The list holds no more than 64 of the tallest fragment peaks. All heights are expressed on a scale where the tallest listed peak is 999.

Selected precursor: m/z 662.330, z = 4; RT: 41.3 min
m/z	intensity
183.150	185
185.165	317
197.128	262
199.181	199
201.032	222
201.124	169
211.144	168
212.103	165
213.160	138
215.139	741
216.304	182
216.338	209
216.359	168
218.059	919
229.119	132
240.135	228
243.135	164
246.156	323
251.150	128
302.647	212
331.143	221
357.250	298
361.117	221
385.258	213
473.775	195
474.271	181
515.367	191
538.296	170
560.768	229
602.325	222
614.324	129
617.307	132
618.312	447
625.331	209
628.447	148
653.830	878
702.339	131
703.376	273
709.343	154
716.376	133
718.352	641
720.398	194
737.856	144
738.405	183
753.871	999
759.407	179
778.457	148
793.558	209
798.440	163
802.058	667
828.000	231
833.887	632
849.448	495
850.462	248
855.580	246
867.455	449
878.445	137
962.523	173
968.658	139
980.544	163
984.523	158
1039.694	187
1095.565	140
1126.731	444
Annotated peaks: 183.150 LP-CO internal; 201.124 SL internal; 211.144 LP internal; 215.139 a2; 240.135 b4-NH3(2+); 243.135 b2; 361.117 C[Carbamidomethyl]AE internal; 473.775 y9(2+); 538.296 y10(2+); 618.312 y11(2+); 625.331 PRLEE internal; 653.830 y12(2+); 709.343 y13-H2O(2+); 718.352 y13(2+); 720.398 b6-H2O; 753.871 y14(2+); 759.407 y7-NH3; 802.058 y21(3+); 833.887 y15(2+); 849.448 b7-H2O; 867.455 b7; 962.523 b8-H2O; 980.544 b8
Possible identities: {"ELPRLEELC[Carbamidomethyl]AEAC[Carbamidomethyl]EAVSLTSGRR": "fairly high"}
Chemical formula: C108H184N34O39S2 | Intensity explained: 49%

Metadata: The sample was prepared from Echinococcus multilocularis. The digesting enzyme was trypsin. Fragmentation mode: HCD.